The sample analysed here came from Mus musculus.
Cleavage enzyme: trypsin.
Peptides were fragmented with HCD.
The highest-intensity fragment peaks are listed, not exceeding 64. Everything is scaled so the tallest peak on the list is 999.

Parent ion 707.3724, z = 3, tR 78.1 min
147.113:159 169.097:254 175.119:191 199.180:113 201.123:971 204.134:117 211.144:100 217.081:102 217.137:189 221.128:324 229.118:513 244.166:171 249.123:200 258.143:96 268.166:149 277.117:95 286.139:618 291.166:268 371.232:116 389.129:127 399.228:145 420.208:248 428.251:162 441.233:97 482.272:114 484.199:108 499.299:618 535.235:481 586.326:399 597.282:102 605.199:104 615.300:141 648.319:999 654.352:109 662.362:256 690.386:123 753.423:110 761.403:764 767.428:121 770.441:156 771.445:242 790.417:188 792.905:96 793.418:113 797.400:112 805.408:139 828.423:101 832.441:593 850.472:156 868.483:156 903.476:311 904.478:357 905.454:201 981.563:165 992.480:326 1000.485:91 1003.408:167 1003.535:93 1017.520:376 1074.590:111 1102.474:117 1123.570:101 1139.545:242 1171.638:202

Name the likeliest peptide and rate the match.
KEGLPLETLFSDQYPQVR
Certainty: very strong, 99%

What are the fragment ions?
175.12 y1 +R | 499.30 y4 +PQV | 662.36 y5 +Y | 790.42 y6 +Q | 905.45 y7 +D | 992.48 y8 +S | 1139.55 y9 +F | 903.48 y15^2 | 258.14 b2 +KE | 428.25 b4 +GL | 767.43 b7 +PLE | 868.48 b8 +T | 981.56 b9 +L | 482.27 y4-17 | 850.47 b8-18 | 268.17 int(GLP) | 441.23 int(PLET)
Looks chimeric with: DLGLSESGEDVNAAILDESGK, 3+, precursor 707.01. Ions: 147.11 y1 | 204.13 y2 | 229.12 b2 | 286.14 b3 | 291.17 y3 | 420.21 y4 | 535.24 y5 | 615.30 b6 | 648.32 y6 | 761.40 y7 | 832.44 y8 | 1017.52 y10